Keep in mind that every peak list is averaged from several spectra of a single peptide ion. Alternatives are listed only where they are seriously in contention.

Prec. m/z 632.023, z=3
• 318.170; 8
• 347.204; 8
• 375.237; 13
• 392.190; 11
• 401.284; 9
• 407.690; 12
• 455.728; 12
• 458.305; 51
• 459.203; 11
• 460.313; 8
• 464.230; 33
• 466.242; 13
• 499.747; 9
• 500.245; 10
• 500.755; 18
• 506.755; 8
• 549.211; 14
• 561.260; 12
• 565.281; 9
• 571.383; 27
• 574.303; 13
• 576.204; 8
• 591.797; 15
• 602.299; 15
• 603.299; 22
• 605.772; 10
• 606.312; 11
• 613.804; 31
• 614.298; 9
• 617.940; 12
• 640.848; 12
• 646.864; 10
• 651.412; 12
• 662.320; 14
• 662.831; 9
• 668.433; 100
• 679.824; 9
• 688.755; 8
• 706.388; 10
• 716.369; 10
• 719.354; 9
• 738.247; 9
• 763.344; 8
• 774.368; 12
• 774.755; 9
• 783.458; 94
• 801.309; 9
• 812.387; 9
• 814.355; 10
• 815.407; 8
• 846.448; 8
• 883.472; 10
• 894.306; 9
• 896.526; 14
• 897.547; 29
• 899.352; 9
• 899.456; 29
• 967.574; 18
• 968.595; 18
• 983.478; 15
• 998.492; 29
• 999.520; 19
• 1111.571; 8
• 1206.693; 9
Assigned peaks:
y_3 +ILR: 401.28
y_4 +G: 458.31
y_5 +L: 571.38
y_6 +P: 668.43
y_7 +D: 783.46
y_8 +I: 896.53
y_9 +A: 967.57
y_12++ +PDL: 646.86
b_5: 602.30
b_7 +PD: 814.36
b_7++: 407.69
b_8++ +L: 464.23
b_9 +A: 998.49
b_9++: 499.75
b_10 +I: 1111.57
b_11++ +D: 613.80
b_12++ +P: 662.32
y_6-NH3: 651.41
y_13-H2O++: 706.39
a_5: 574.30
b_9++ 13C: 500.25
b_11++ 13C: 614.30
b_12++ 13C: 662.83
Peptide call: VDHLHPDLAIDPLGILR
Est. probability: 99%
Not ruled out: none
Mods: none
Molecular formula: C86H140N24O24
Calculated monoisotopic mass: 1893.0472 Da
Explained intensity: 53%
Order not fixed by the main ion series: V1-H5, P6-D7, I15-R17

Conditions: The material is from Zea mays. MS2 fragmentation method: CID.